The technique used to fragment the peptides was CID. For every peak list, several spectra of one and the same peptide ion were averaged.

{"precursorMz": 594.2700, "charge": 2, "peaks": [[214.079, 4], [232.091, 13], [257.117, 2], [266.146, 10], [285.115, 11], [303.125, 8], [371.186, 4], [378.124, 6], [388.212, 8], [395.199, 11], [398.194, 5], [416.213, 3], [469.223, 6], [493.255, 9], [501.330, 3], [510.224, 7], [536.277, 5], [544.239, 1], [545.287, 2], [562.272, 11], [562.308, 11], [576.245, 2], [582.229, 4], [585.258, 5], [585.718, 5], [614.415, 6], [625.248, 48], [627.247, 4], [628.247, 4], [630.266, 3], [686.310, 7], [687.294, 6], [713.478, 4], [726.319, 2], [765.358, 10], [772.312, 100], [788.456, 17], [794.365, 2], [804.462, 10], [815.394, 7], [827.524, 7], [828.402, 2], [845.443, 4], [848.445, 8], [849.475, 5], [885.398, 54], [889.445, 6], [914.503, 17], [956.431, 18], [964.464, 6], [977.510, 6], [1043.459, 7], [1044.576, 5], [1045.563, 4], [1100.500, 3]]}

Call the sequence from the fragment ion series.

The uncharged mass of the precursor at m/z 594.2700 (2+) is 1186.525 Da.

y-ion series, C-terminus onward, starting at 19.018 (water plus a proton):
y? 395.199: +376.181 = an unread stretch
y? 510.224: +115.025 = D
y? 625.248: +115.024 = D
y? 772.312: +147.064 = F
y? 885.398: +113.086 = L/I
y? 956.431: +71.033 = A
y? 1043.459: +87.028 = S
y? 1100.500: +57.041 = G
Remaining mass between the last y ion and MH+: 87.03 = S

b series (read from the N-terminus; start 1.007, a proton):
b? 232.091: +231.084 = a gap, perhaps C + Q
b? 303.125: +71.034 = A
b? 416.213: +113.088 = L/I

So far the sequence reads SGSALFDD{376.181}, with masses in place of the unread parts. L is written for L/I.

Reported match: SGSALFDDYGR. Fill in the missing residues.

The gap of 376.181 is YGR, calculated 376.186.
The whole peptide comes to 1186.525 Da, against 1186.525 measured.

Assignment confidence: 99%
Interpreted peaks:
mz,ion
214.079,b3-H2O
232.091,b3
285.115,b4-H2O
303.125,b4
378.124,int. FDD
388.212,a5
395.199,y3
398.194,b5-H2O
416.213,b5
510.224,y4
585.258,parent-H2O++
625.248,y5
772.312,y6
885.398,y7
956.431,y8
1043.459,y9
1100.500,y10